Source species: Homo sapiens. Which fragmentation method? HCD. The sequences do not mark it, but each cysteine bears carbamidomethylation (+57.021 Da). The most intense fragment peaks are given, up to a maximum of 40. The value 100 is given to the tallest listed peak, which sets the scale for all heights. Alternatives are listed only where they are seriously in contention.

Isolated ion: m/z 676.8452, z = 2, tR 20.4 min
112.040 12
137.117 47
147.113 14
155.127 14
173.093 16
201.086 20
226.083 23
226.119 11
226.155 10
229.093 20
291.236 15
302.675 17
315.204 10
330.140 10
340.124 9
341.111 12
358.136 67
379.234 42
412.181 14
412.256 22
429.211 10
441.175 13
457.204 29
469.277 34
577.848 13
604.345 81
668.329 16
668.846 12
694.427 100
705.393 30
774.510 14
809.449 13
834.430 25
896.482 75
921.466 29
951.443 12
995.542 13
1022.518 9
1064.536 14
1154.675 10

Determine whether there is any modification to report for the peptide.
Yes. On the peptide: acetylation on the N-terminus.

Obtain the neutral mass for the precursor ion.
The m/z less the proton mass (1.00728), all multiplied by 2, is 1351.676 Da.

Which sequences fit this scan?
  [Acetyl]-SNNVSDPKGPPAK: 0.99

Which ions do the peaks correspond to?
147.11,y1
315.20,y3
412.26,y4
469.28,y5
694.43,y7
809.45,y8
896.48,y9
995.54,y10
358.14,b3
457.20,b4
226.08,b2-H2O
340.12,b3-H2O
341.11,b3-NH3
330.14,a3
429.21,a4
668.33,precursor-NH3++
226.16,int PK
229.09,int NN

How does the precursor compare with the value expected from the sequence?
Theory gives m/z 676.8439; the error is then +2.0 ppm.

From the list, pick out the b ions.
b3 and b4.

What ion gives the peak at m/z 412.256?
The ion observed at m/z 412.256 is y4. It represents the last 4 residues (PPAK), charge 1+.